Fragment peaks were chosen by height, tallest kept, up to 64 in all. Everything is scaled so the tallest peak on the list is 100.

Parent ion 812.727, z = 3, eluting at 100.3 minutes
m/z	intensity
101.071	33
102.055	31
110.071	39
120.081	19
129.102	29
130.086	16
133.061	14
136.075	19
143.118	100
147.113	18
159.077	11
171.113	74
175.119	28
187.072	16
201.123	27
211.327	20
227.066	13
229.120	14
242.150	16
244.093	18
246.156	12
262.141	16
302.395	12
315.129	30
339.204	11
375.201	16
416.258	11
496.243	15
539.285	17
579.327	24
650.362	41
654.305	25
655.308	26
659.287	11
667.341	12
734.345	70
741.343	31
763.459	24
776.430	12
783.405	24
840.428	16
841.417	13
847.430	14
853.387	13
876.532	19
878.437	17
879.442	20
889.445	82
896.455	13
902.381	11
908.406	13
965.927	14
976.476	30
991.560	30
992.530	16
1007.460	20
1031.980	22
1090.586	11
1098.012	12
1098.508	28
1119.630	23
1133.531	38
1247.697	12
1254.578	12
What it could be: {"AVADQC[+71.0371]PDSAC[+57.0215]KQDLLAYLQR": "90%"}
Modifications: propionamide on C6 and carbamidomethylation on C11
Calculated mass: 2435.1573 Da
Explained intensity: 55%
Bond coverage: 14 of 20
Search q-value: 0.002
Observed mass: 2435.159 Da
Annotation: 101.071 Imm-Q; 136.075 Imm-Y; 143.118 a2; 159.077 internal SA; 171.113 b2; 175.119 y1; 187.072 internal AD; 201.123 internal DL-CO; 229.120 internal DL; 242.150 b3; 244.093 internal DQ; 315.129 internal ADQ; 416.258 y3; 579.327 y4; 650.362 y5; 659.287 b6; 763.459 y6; 783.405 y13++; 876.532 y7; 889.445 y15++; 976.476 y16++; 991.560 y8; 1031.980 y17-NH3++; 1098.012 y18++; 1098.508 y18++ M+1; 1119.630 y9; 1133.531 y19++; 1247.697 y10

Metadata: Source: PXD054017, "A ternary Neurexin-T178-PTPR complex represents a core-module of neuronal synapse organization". Organisms in this study: Mus musculus and Rattus norvegicus. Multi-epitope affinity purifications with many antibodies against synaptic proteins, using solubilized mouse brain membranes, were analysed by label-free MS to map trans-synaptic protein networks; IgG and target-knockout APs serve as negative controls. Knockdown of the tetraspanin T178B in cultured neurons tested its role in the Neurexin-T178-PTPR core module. Enzyme: trypsin. Fragmentation by HCD.